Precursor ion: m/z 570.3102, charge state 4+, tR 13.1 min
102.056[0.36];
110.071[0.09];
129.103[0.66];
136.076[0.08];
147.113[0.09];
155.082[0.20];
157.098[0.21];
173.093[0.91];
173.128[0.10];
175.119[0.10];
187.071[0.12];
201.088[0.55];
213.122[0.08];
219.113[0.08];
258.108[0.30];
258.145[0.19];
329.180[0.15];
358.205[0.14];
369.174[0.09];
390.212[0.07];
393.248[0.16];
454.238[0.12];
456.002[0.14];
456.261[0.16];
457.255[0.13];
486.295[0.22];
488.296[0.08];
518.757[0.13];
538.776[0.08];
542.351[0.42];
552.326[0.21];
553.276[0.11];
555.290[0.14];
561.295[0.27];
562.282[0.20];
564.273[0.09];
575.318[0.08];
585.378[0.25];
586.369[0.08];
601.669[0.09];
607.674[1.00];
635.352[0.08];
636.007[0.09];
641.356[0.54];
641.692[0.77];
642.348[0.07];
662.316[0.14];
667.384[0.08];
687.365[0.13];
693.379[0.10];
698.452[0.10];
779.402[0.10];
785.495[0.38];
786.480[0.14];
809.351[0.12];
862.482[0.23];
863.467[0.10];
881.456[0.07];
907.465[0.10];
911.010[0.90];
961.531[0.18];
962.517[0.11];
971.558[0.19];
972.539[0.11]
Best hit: AEGVTPGVRPAGSGAGESLVKGGPK, probability 0.99
Precursor error: +1.7 ppm
Explained intensity: 65%
Protein: Flavin reductase like domain protein (DEACI_0787, A0A8S0WQR3)
Position in protein: 63-87
Neutral mass: 2277.212 Da
Peak labels:
  102.056 immonium E
  129.103 y1-H2O
  147.113 y1
  155.082 internal PG
  157.098 internal GV
  173.093 a2
  187.071 internal EG
  201.088 b2
  258.108 b3
  258.145 internal GVT
  358.205 y4
  393.248 y8^2
  486.295 y5
  575.318 y19^3
  585.378 y6
  607.674 y20^3
  641.356 y21^3
  641.692 y21^3+i
  693.379 y23^3
  698.452 y7
  785.495 y8
  862.482 y19^2
  911.010 y20^2
  961.531 y21^2
  971.558 y10

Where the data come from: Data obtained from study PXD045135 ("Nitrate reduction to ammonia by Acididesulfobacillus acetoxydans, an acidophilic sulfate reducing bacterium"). The origin of the sample is Acididesulfobacillus acetoxydans. The sample: strain: DSM 29876; material: cells; medium: anoxic basal medium with glycerol and yeast extract; time: mid-exponential phase; treatment: sulfate as electron acceptor (20 mM sulfate). The protein sample was treated with trypsin for digestion. The mass spectrometer used was Orbitrap Exploris 480, with HCD as the fragmentation method.